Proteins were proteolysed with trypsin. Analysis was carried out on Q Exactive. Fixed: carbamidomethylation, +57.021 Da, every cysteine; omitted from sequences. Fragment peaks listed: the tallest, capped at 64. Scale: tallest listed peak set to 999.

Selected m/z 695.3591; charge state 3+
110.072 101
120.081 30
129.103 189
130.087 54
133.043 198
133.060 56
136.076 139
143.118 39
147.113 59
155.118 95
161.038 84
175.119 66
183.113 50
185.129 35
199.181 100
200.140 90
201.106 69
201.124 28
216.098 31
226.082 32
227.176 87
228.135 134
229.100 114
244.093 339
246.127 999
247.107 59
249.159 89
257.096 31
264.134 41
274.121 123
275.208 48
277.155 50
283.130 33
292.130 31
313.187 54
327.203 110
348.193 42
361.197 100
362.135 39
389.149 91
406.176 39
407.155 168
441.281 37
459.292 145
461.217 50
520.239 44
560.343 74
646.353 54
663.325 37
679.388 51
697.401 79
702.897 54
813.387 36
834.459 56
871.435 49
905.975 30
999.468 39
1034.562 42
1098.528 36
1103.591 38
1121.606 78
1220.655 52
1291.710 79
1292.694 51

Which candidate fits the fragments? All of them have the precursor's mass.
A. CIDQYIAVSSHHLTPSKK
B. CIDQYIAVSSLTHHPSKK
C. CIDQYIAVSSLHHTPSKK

Option C. How many b and y ions does each candidate match? 14 for A, 14 for B and 16 for C.

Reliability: near certain, 99%
Fragment ions: imm H at 110.072, y1-H2O at 129.103, y1-NH3 at 130.087, a1 at 133.043, imm Y at 136.076, y1 at 147.113, int SL-H2O at 183.113, int IA at 185.129, int SL at 201.124, int DQ-CO at 216.098, int DQ at 244.093, a2 at 246.127, int YI-CO at 249.159, int QY-CO at 264.134, b2 at 274.121, y2 at 275.208, int YI at 277.155, int QY at 292.130, int PSK at 313.187, int YIA at 348.193, b3 at 389.149, int DQY at 407.155, y4-H2O at 441.281, y4 at 459.292, int IDQY at 520.239, y5 at 560.343, y12²⁺ at 646.353, y6-H2O at 679.388, y6 at 697.401, y13²⁺ at 702.897, b14²⁺ at 813.387, y7 at 834.459, y16²⁺ at 905.975, y9 at 1034.562, y10-H2O at 1103.591, y10 at 1121.606, y11 at 1220.655, y12 at 1291.710